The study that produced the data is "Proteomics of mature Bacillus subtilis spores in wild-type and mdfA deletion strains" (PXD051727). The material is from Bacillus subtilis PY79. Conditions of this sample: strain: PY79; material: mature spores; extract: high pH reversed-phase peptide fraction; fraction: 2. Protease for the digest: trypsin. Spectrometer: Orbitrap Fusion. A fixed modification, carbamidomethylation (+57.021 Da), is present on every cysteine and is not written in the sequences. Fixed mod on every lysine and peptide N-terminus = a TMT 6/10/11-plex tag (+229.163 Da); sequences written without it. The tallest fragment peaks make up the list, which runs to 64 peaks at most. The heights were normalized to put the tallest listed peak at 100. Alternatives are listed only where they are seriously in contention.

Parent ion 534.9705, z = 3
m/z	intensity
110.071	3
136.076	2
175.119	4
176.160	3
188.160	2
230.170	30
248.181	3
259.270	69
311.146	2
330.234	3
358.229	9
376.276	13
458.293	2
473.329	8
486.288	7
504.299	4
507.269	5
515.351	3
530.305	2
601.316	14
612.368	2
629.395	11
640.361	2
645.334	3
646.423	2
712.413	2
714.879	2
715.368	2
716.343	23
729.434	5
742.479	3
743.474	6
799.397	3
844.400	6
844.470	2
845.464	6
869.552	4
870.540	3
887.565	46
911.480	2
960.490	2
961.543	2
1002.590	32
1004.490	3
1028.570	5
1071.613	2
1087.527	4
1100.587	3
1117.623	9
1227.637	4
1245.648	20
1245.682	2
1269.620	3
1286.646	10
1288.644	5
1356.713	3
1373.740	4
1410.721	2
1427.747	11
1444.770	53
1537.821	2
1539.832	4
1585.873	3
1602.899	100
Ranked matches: {"QQN(+0.98)DQLNRK": 0.99}
Molecular formula: C61[13C]8H117N19[15N]2O22
Theoretical neutral mass: 1601.8891 Da
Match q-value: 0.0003
Protein: Probable spore germination lipoprotein YlaJ (ylaJ, O07634)
Organism: Bacillus subtilis
Measured neutral mass: 1601.890 Da
Matched peaks:
  230.17 whole tag
  330.23 a(1)
  358.23 b(1)
  376.28 y(1)
  458.29 a(2)
  486.29 b(2)
  515.35 y(2)-NH3
  601.32 b(3)
  629.40 y(3)-NH3
  646.42 y(3)
  716.34 b(4)
  742.48 y(4)-NH3
  844.40 b(5)
  870.54 y(5)-NH3
  887.57 y(5)
  1002.59 y(6)
  1100.59 y(7)-NH3
  1117.62 y(7)
  1227.64 b(8)
  1245.68 y(8)
  1602.90 precursor